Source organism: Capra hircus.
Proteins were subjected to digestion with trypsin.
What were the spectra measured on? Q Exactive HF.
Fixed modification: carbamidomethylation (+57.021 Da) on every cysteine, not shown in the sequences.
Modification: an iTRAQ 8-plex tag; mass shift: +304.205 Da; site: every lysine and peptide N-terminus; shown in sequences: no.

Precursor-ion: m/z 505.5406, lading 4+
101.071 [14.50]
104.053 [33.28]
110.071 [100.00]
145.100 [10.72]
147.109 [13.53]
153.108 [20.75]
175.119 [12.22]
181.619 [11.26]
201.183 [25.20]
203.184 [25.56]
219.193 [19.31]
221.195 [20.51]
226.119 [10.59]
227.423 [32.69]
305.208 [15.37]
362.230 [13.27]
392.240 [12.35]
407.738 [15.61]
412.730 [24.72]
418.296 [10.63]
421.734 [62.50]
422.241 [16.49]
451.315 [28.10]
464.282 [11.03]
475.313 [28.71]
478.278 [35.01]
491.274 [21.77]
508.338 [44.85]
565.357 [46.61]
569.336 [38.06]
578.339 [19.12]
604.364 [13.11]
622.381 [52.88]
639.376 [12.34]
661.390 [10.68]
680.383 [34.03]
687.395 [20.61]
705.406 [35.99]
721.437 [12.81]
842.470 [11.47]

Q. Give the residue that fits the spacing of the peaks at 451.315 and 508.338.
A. The difference is 57.023, which corresponds to glycine (G), residue mass 57.021.

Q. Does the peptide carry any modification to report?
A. Nope.

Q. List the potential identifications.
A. ADLTHLLSPQMGK, 99%

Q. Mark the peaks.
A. 110.07 immonium H | 421.73 b5(2+) | 508.34 y2 | 569.34 b8-H2O(2+) | 705.41 b4 | 478.28 b6(2+) | 104.05 immonium M | 451.32 y1 | 412.73 b5-H2O(2+) | 491.27 b2 | 687.40 b4-H2O | 578.34 b8(2+) | 101.07 immonium Q | 604.36 b3 | 639.38 y3 | 842.47 b5 | 226.12 internal PQ

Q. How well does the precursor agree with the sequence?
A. Theory gives m/z 505.5434; the error is then -5.5 ppm.

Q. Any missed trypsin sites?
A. No site was missed.

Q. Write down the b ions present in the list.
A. b2, b3, b4, b5, b6 and b8.

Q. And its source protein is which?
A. Exportin-4 (XPO4, A0A452EUI0), residues 618 to 630; the same sequence is also encoded elsewhere (other genes: 2).